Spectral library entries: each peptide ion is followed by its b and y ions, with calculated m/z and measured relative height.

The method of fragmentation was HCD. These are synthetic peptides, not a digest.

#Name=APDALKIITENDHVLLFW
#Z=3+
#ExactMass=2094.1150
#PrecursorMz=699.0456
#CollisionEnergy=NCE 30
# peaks
169.097,4 b2
205.097,100 y1
284.124,9 b3
352.166,45 y2
355.161,9 b4
465.250,1 y3
468.245,10 b5
596.340,5 b6
641.338,2 b12 2+
709.424,7 b7
709.867,45 b13 2+
750.398,3 y12 2+
759.402,48 b14 2+
815.944,61 b15 2+
822.508,5 b8
872.486,33 b16 2+
946.020,7 b17 2+
1052.599,1 b10
1281.668,4 b12
$$$$

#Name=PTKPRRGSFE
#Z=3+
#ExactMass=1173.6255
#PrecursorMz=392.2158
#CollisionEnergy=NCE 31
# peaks
148.060,3 y1
199.108,1 b2
424.255,1 b4
424.722,7 y7 2+
488.770,19 y8 2+
539.294,100 y9 2+
$$$$

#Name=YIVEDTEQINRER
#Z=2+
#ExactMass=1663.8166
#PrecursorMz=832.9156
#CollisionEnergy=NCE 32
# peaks
175.119,27 y1
277.155,36 b2
304.162,2 y2
376.223,8 b3
408.228,8 y6 2+
460.263,2 y3
472.749,3 y7 2+
505.266,2 b4
523.273,100 y8 2+
574.306,3 y4
580.786,24 y9 2+
645.308,7 y10 2+
694.842,21 y11 2+
751.384,4 y12 2+
1045.538,3 y8
1160.565,2 y9
1361.670,2 b11
1388.676,3 y11
1490.712,13 b12
$$$$

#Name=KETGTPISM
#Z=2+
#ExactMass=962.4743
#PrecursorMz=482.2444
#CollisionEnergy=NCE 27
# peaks
150.058,49 y1
237.090,100 y2
258.145,2 b2
307.661,6 b6 2+
359.193,4 b3
407.719,8 b8 2+
416.214,2 b4
447.227,16 y4
517.262,38 b5
614.314,7 b6
727.398,82 b7
814.430,25 b8
$$$$

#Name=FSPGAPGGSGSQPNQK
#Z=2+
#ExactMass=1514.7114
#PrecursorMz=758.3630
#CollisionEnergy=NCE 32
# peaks
147.113,3 y1
235.108,5 b2
275.171,2 y2
460.219,15 b5
486.267,32 y4
528.757,61 y11 2+
564.276,11 y12 2+
614.326,2 y5
641.313,87 y14 2+
684.829,3 y15 2+
701.358,2 y6
758.379,46 y7
845.411,4 y8
902.433,7 y9
959.454,11 y10
1056.507,100 y11
1127.544,4 y12
1184.565,7 y13
1281.618,5 y14
$$$$

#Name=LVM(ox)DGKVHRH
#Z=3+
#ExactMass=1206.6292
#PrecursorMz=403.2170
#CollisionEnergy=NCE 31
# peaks
156.077,89 y1
213.160,19 b2
225.122,5 y3 2+
274.656,7 y4 2+
312.178,17 y2
367.214,54 y6 2+
424.728,29 y7 2+
449.237,36 y3
498.246,100 y8 2+
547.780,51 y9 2+
548.305,44 y4
733.422,18 y6
848.449,16 y7
$$$$

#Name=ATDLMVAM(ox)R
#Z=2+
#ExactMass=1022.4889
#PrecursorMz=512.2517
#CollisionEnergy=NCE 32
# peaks
173.092,35 b2
175.119,13 y1
288.119,75 b3
312.154,6 y5 2+
322.154,7 y2
368.696,2 y6 2+
393.191,50 y3
401.203,17 b4
492.260,87 y4
532.244,5 b5
623.300,100 y5
631.312,1 b6
736.384,32 y6
851.411,50 y7
952.459,2 y8
$$$$

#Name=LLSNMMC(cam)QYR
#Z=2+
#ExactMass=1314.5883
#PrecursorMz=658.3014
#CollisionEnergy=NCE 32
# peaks
175.119,12 y1
227.175,26 b2
314.207,3 b3
338.182,7 y2
428.250,2 b4
466.241,8 y3
626.271,33 y4
757.312,41 y5
888.352,24 y6
1002.395,22 y7
1089.427,100 y8
1202.511,8 y9
$$$$